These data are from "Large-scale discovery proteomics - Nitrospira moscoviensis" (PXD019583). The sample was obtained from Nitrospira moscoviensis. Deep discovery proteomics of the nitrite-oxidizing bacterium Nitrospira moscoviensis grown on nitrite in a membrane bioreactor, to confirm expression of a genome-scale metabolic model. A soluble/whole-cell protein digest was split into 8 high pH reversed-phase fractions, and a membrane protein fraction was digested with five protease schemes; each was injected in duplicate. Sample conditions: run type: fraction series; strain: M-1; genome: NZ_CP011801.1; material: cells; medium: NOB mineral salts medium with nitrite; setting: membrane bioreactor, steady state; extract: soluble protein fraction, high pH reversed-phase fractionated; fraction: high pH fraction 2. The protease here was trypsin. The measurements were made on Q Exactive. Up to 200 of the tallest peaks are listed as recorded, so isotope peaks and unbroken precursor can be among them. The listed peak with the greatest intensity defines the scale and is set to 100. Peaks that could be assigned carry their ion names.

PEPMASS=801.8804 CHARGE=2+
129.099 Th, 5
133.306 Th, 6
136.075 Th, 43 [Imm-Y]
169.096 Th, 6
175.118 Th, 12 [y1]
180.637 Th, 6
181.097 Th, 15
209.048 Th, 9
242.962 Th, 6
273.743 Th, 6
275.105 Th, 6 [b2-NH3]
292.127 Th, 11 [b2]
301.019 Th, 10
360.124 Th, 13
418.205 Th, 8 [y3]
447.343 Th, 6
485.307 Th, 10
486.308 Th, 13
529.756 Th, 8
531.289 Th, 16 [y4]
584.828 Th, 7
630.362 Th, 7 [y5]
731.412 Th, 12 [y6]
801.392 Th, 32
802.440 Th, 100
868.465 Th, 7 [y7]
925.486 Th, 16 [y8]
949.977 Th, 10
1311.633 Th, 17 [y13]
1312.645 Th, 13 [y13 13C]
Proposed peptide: YQGGSNAGHTVINER - 99%
Modifications: none
Elemental formula: C66H103N23O24
Intensity explained: 38%
Source protein: Adenylosuccinate synthetase (purA, A0A0K2GHK8)
Precursor neutral mass: 1601.746 Da
Order taken from the database: Y1-Q2, G3-A7, N13-E14